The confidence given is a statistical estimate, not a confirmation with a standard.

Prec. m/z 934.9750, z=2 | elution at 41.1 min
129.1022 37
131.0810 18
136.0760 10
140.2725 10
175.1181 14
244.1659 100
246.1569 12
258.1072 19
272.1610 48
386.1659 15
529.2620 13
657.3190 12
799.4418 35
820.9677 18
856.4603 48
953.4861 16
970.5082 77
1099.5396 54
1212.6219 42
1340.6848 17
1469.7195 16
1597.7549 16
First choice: [+57.0215]-TLQEQLENGPNTQLAR (confidence 55%)
Neutral mass: 1867.935 Da
What each peak is:
129.1022 37 n/a
131.0810 18 a1
136.0760 10 n/a
140.2725 10 n/a
175.1181 14 y1
244.1659 100 a2
246.1569 12 y2
258.1072 19 internal QE
272.1610 48 b2
386.1659 15 internal QEQ
529.2620 13 b4
657.3190 12 b5
799.4418 35 y7
820.9677 18 n/a
856.4603 48 y8
953.4861 16 y9-NH3
970.5082 77 y9
1099.5396 54 y10
1212.6219 42 y11
1340.6848 17 y12
1469.7195 16 y13
1597.7549 16 n/a

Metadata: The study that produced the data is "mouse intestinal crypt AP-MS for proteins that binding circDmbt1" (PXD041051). Source species: Mus musculus. The sample: material: intestinal crypt protein extract; treatment: circDmbt1 RNA probe pull-down; extract: biotin RNA probe pull-down eluate. Cleavage enzyme: trypsin. MS instrument: Q Exactive | fragmentation: HCD.